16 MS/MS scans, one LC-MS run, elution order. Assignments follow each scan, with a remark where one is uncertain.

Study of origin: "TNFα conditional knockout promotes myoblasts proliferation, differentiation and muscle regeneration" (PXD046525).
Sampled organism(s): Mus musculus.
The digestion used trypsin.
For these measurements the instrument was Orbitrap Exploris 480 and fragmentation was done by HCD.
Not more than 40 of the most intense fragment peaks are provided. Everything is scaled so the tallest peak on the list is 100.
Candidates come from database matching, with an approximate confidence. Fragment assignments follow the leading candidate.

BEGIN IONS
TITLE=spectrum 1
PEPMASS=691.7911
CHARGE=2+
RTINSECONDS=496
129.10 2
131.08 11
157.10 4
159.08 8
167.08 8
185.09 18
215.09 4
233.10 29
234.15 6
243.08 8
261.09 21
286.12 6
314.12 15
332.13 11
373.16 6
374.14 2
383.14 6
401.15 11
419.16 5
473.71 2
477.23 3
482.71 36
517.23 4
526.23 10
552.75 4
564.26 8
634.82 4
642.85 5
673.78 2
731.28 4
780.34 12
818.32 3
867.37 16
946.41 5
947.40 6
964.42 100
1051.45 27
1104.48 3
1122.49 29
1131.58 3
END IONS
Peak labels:
234.15 → y2 +SK
477.23 → y4 +NE
564.26 → y5 +S
780.34 → y7 +SE
867.37 → y8 +S
964.42 → y9 +P
482.71 → y9++
1051.45 → y10 +S
526.23 → y10++
1122.49 → y11 +A
261.09 → b2 +EM
332.13 → b3 +A
419.16 → b4 +S
129.10 → y1-H2O
946.41 → y9-H2O
947.40 → y9-NH3
473.71 → y9-H2O++
517.23 → y10-H2O++
1104.48 → y11-H2O
552.75 → y11-H2O++
243.08 → b2-H2O
314.12 → b3-H2O
401.15 → b4-H2O
233.10 → a2
131.08 → internal AS-CO
157.10 → internal SP-CO
159.08 → internal AS
167.08 → internal SP-H2O
185.09 → internal SP
Peptide: EMASPSSESNESK 99%
Error: +0.7 ppm
Matched intensity: 91%
From protein: SEC23-interacting protein (Sec23ip, Q6NZC7)
Organism: Mus musculus

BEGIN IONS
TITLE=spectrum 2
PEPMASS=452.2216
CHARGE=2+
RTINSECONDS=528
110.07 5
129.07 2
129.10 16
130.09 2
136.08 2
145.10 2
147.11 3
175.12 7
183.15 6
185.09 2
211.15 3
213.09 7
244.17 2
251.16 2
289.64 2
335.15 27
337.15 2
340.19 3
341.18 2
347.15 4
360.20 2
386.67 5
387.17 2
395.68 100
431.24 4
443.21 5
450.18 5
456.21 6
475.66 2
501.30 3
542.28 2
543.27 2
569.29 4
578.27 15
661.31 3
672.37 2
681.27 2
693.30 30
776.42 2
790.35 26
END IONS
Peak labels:
175.12 → y1 +R
335.15 → y2 +C[Carbamidomethyl]
450.18 → y3 +D
693.30 → y5 +KD
347.15 → y5++
790.35 → y6 +P
395.68 → y6++
211.15 → b2 +LP
569.29 → b5 +KDD
386.67 → y6-H2O++
387.17 → y6-NH3++
183.15 → a2
443.21 → p-H2O++
341.18 → internal PKD
456.21 → internal PKDD
Peptide: LPKDDC[Carbamidomethyl]R 75% / anything else 25%

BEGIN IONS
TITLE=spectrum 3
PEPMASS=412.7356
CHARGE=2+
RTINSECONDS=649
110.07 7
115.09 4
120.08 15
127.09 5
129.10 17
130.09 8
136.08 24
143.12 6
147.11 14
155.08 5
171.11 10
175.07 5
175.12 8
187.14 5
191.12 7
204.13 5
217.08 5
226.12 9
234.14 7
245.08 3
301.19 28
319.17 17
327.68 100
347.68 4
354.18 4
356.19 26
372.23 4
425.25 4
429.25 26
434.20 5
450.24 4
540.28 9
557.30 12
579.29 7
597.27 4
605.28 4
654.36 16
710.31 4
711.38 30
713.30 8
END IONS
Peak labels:
147.11 → y1 +K
204.13 → y2 +G
301.19 → y3 +P
372.23 → y4 +A
429.25 → y5 +G
557.30 → y6 +Q
654.36 → y7 +P
327.68 → y7++
711.38 → y8 +G
356.19 → y8++
171.11 → b2 +LG
129.10 → y1-H2O
130.09 → y1-NH3
540.28 → y6-NH3
319.17 → y7-NH3++
347.68 → y8-NH3++
143.12 → a2
127.09 → internal GP-CO
155.08 → internal GP
226.12 → internal PQ
354.18 → internal PQGA
Peptide: LGPQGAPGK 50% / IGPQGAPGK 50%
These differ only by I and L, which have the same mass.

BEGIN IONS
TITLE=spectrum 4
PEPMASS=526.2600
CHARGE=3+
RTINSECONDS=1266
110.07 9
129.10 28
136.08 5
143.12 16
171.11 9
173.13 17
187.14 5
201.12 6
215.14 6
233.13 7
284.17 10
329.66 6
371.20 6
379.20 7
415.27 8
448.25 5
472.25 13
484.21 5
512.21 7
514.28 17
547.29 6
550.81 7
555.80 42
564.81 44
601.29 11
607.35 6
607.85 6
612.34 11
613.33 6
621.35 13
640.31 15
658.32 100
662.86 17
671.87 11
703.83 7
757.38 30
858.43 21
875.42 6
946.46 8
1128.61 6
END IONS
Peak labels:
875.42 → y7
946.46 → y8 +A
703.83 → y12++
171.11 → b2 +AV
143.12 → a2
Peptide: AVESLMAANEEKER 60% / anything else 40%
Another precursor seems to contribute: KGTKPPSPYATITVGETSHK, charge 4, m/z 525.53; its peaks: y2 284.17, y3 371.20, b4 415.27, y4 472.25, y6 658.32, y7 757.38, y8 858.43, b11 1128.61

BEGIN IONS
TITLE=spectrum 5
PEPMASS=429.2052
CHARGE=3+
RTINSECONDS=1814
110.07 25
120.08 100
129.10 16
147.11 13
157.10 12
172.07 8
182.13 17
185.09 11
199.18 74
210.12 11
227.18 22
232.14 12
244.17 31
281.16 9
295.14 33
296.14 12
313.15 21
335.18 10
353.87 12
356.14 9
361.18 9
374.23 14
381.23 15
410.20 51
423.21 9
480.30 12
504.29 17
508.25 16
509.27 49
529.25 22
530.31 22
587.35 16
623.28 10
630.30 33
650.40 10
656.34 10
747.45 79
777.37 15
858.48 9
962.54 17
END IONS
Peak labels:
232.14 → y2 +GR
361.18 → y3 +E
508.25 → y4 +F
623.28 → y5 +D
356.14 → b3 +MSH
110.07 → immonium H
120.08 → immonium F
Peptide: MSHLPPDFEGR 99%
Error: +1.3 ppm
Matched intensity: 20%
From protein: Vacuolar protein sorting-associated protein 28 homolog (Vps28, Q9D1C8)
Organism: Mus musculus

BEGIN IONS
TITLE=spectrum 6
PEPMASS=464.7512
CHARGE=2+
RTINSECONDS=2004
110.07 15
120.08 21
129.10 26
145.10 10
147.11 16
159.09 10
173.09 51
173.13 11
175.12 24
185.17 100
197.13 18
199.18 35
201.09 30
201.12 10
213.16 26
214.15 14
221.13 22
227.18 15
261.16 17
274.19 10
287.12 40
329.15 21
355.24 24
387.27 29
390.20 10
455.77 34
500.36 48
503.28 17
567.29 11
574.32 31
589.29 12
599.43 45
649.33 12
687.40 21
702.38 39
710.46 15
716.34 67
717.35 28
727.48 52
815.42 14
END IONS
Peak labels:
287.12 → y2 +HM
716.34 → y7
815.42 → y8 +V
213.16 → b2 +LV
185.17 → a2
110.07 → immonium H
Peptide: LVGATTVHM 90%
Error: +3.3 ppm
Matched intensity: 25%
From protein: D-glutamate cyclase, mitochondrial (Dglucy, Q8BH86)
Organism: Mus musculus

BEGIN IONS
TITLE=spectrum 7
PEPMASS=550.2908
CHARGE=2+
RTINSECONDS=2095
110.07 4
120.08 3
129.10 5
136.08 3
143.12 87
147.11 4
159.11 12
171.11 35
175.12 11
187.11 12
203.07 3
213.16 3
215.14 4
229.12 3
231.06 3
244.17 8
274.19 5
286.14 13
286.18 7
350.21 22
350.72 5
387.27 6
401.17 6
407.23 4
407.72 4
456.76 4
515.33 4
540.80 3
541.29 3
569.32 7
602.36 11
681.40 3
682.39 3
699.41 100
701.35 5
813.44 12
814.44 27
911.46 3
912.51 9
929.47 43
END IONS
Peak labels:
175.12 → y1 +R
274.19 → y2 +V
387.27 → y3 +I
515.33 → y4 +Q
602.36 → y5 +S
699.41 → y6 +P
350.21 → y6++
814.44 → y7 +D
407.72 → y7++
929.47 → y8 +D
171.11 → b2 +GL
286.14 → b3 +D
401.17 → b4 +D
681.40 → y6-H2O
682.39 → y6-NH3
911.46 → y8-H2O
143.12 → a2
541.29 → p-H2O++
203.07 → internal DD-CO
213.16 → internal IV
229.12 → internal LD
231.06 → internal DD
Peptide: GLDDPSQIVR 99%
Error: +0.1 ppm
Matched intensity: 78%
From protein: Importin-4 (Ipo4, Q8VI75)
Organism: Mus musculus

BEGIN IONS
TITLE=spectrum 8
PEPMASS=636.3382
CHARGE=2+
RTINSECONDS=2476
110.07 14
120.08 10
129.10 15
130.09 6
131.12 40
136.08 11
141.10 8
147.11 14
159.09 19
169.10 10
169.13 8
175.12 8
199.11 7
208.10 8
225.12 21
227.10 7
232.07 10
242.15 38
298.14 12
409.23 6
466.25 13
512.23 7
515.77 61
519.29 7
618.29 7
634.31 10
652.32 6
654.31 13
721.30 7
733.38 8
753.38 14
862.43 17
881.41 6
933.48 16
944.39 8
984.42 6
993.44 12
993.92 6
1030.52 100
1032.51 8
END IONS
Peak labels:
147.11 → y1 +K
519.29 → y5
634.31 → y6 +D
733.38 → y7 +V
862.43 → y8 +E
933.48 → y9 +A
1030.52 → y10 +P
515.77 → y10++
242.15 → b2 +LQ
753.38 → b7
129.10 → y1-H2O
130.09 → y1-NH3
225.12 → b2-NH3
141.10 → internal PA-CO
169.10 → internal PA
298.14 → internal PAE
Peptide: LQPAEVDAAVMK 99%
Error: +2.1 ppm
Matched intensity: 59%
From protein: Zinc finger ZZ-type and EF-hand domain-containing protein 1 (Zzef1, Q5SSH7)
Organism: Mus musculus

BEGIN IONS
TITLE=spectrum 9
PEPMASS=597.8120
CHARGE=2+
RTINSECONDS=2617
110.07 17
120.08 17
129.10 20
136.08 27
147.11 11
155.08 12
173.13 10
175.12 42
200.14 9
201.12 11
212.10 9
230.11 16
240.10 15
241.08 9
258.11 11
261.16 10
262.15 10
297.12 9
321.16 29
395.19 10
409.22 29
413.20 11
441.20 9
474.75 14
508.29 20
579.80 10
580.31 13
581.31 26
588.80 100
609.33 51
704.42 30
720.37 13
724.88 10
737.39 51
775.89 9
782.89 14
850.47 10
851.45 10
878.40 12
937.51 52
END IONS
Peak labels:
175.12 → y1 +R
262.15 → y2 +S
409.22 → y3 +F
508.29 → y4 +V
609.33 → y5 +T
737.39 → y6 +Q
850.47 → y7 +L
937.51 → y8 +S
258.11 → b2 +QE
720.37 → y6-NH3
240.10 → b2-H2O
241.08 → b2-NH3
441.20 → b4-NH3
230.11 → a2
588.80 → p-H2O++
173.13 → internal SL-CO
201.12 → internal SL
120.08 → immonium F
Peptide: QESLQTVFSR 99%
Error: +4.5 ppm
Matched intensity: 60%
From protein: Microtubule-actin cross-linking factor 1, isoforms 1/2/3/4 (Macf1, Q9QXZ0)
Organism: Mus musculus

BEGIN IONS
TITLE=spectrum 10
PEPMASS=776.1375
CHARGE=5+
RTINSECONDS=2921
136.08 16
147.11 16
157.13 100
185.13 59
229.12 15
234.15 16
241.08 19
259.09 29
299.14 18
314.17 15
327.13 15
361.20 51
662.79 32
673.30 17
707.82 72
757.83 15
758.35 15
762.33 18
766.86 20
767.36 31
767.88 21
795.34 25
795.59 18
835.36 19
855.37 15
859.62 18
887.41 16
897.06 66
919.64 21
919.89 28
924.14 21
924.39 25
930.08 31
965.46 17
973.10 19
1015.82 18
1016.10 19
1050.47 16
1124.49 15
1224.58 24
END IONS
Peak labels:
361.20 → y2 +WR
707.82 → y11++
835.36 → y20+++
897.06 → y22+++ +GQ
930.08 → y23+++ +V
185.13 → b2 +AL
314.17 → b3 +E
157.13 → a2
Peptide: ALEEEEMEQVGQAEHLEEEHDPSPEEQDRDWR 60% / anything else 40%

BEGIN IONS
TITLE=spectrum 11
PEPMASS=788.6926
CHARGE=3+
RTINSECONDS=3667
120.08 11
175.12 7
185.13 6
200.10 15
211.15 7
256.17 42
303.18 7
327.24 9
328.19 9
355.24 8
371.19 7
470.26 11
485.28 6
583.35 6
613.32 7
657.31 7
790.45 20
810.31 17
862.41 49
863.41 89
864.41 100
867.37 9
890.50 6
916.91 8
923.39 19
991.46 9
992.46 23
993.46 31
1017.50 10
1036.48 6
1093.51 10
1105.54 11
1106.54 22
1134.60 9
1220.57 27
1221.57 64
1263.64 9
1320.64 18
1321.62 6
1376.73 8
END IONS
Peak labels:
175.12 → y1 +R
1263.64 → y11
1376.73 → y12 +L
Peptide: GTDNDSGPEDLVYTIEQPSNGR 60% / anything else 40%
Another precursor seems to contribute: AALVDLEPGTMDSVR, charge 2, m/z 787.40; its peaks: b3 256.17, b4 355.24, b5 470.26, b6 583.35, y8 862.41

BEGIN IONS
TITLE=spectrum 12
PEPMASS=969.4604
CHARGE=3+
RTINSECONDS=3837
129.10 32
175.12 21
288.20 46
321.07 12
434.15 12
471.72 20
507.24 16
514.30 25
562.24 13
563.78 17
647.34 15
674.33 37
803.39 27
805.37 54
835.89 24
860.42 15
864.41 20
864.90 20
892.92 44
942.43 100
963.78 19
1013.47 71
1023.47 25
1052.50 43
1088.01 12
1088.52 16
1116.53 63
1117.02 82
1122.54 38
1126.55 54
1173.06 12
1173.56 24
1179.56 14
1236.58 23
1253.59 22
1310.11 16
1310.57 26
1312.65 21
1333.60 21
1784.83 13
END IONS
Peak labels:
175.12 → y1 +R
288.20 → y2 +I
514.30 → y4 +PE
674.33 → y5 +C[Carbamidomethyl]
805.37 → y6 +M
942.43 → y7 +H
471.72 → y7++
1013.47 → y8 +A
507.24 → y8++
1126.55 → y9 +I
563.78 → y9++
1312.65 → y11 +SV
835.89 → y14++ +PTC[Carbamidomethyl]
864.41 → y15++ +G
1784.83 → y16 +G
892.92 → y16++
1052.50 → y19++ +GYV
1088.01 → y20++ +A
1116.53 → y21++ +G
1173.06 → y22++ +I
562.24 → b4
803.39 → b7 +IGA
860.42 → b8 +G
1023.47 → b9 +Y
1122.54 → b10 +V
1179.56 → b11 +G
1236.58 → b12 +G
1117.02 → b21++
963.78 → p-NH3+++
321.07 → internal C[Carbamidomethyl]C[Carbamidomethyl]
434.15 → internal IC[Carbamidomethyl]C[Carbamidomethyl]
1173.56 → y22++ iso1
Peptide: KIC[Carbamidomethyl]C[Carbamidomethyl]IGAGYVGGPTC[Carbamidomethyl]SVIAHMC[Carbamidomethyl]PEIR 99%
Error: +2.2 ppm
Matched intensity: 86%
From protein: UDP-glucose 6-dehydrogenase (Ugdh, O70475)
Organism: Mus musculus

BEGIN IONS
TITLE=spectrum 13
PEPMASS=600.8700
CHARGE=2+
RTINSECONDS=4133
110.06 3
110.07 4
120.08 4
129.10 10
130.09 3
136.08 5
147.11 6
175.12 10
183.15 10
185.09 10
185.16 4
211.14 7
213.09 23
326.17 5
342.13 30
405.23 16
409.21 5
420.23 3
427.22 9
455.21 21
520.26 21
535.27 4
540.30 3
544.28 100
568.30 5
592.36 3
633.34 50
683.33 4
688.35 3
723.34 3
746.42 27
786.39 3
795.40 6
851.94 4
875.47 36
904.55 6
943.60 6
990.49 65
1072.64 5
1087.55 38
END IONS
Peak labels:
147.11 → y1 +K
420.23 → y3 +SW
943.60 → y8
1072.64 → y9 +E
129.10 → y1-H2O
130.09 → y1-NH3
592.36 → p-NH3++
Peptide: KEALLLLSWK 90%
Error: -2.0 ppm
Matched intensity: 6%
From protein: Dipeptidyl peptidase 9 (Dpp9, Q8BVG4)
Organism: Mus musculus
Another precursor seems to contribute: IPDEIIDMVR, charge 2, m/z 600.82; its peaks: y1 175.12, b2 211.14, b3 326.17, y3 405.23, b4 455.21, y4 520.26, b5 568.30, y5 633.34, y6 746.42, y7 875.47, y8 990.49, y9 1087.55

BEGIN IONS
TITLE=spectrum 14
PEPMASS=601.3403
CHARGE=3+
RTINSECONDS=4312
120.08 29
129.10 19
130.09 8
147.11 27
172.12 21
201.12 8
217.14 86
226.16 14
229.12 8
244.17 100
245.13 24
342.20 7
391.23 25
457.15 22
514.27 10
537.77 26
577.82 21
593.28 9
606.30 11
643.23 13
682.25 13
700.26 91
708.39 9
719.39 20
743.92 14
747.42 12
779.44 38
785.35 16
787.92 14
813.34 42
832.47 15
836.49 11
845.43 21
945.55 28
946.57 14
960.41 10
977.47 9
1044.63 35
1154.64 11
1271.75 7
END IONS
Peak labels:
147.11 → y1 +K
606.30 → y5
719.39 → y6 +L
832.47 → y7 +I
945.55 → y8 +L
1044.63 → y9 +V
1271.75 → y11 +NI
743.92 → y13++ +SQ
779.44 → y14++ +A
245.13 → b2 +ML
129.10 → y1-H2O
130.09 → y1-NH3
217.14 → a2
Peptide: MLASQNIVLILC[Carbamidomethyl]GNKK 99%
Error: +2.0 ppm
Matched intensity: 36%
From protein: Ras-related protein Rab-4A (Rab4a, P56371)
Organism: Mus musculus

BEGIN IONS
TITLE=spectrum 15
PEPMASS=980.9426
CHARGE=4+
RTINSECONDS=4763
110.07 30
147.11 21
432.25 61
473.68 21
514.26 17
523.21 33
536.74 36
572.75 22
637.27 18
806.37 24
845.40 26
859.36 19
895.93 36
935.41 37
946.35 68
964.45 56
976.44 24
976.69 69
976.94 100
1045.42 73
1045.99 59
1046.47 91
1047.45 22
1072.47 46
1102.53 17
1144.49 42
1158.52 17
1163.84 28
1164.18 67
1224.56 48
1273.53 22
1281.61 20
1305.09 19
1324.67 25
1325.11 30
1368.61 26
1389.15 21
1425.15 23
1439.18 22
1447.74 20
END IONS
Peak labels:
147.11 → y1 +K
432.25 → y4 +LGD
806.37 → y7 +MQD
935.41 → y8 +E
1072.47 → y9 +H
536.74 → y9++
845.40 → y15++
895.93 → y16++ +T
964.45 → y17++ +H
1045.99 → y18++ +Y
1102.53 → y19++ +I
1224.56 → y21++ +DE
1389.15 → y24++ +ESL
946.35 → b8
473.68 → b8++
1045.42 → b9 +V
523.21 → b9++
1144.49 → b10 +V
572.75 → b10++
1273.53 → b11 +E
637.27 → b11++
859.36 → b15++
1368.61 → b24++
1425.15 → b25++ +I
1163.84 → b30+++
976.44 → p-H2O++++
976.69 → p-NH3++++
110.07 → immonium H
976.94 → p-NH3++++ iso1
1164.18 → b30+++ iso1
Peptide: RDDNNESDVVESLDEIYHTGTFAQIHEMQDLGDK 90%
Error: -0.8 ppm
Matched intensity: 81%
From protein: Lon protease homolog, mitochondrial (Lonp1, Q8CGK3)
Organism: Mus musculus

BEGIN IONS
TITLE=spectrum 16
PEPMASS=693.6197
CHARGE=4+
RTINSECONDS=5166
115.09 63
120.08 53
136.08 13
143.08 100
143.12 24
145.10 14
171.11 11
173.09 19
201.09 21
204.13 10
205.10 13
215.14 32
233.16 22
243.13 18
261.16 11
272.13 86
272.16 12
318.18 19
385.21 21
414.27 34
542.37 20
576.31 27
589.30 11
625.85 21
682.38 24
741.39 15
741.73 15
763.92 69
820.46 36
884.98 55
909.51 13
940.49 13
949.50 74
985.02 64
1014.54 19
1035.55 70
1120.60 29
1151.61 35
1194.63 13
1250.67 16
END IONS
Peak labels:
204.13 → y2 +GK
414.27 → y4 +PL
542.37 → y5 +K
1014.54 → y9
1151.61 → y10 +H
576.31 → y10++
1250.67 → y11 +V
625.85 → y11++
682.38 → y12++ +L
763.92 → y13++ +Y
820.46 → y14++ +I
884.98 → y15++ +E
949.50 → y16++ +E
985.02 → y17++ +A
1035.55 → y18++ +T
1120.60 → y20++ +GL
143.08 → b2 +AA
272.13 → b3 +E
385.21 → b4 +L
589.30 → b6 +FG
940.49 → y16-H2O++
115.09 → a2
143.12 → internal GL-CO
145.10 → internal TA-CO
171.11 → internal GL
173.09 → internal TA
201.09 → internal AE
205.10 → internal FG
215.14 → internal LT
233.16 → internal LF-CO
243.13 → internal EL
261.16 → internal LF
272.16 → internal GLT
318.18 → internal LFG
120.08 → immonium F
136.08 → immonium Y
Peptide: AAELFGLTAEEIYLVHDELDKPLGK 99%
Error: +2.4 ppm
Matched intensity: 95%
From protein: Probable peptidyl-tRNA hydrolase (Ptrh1, Q8BW00)
Organism: Mus musculus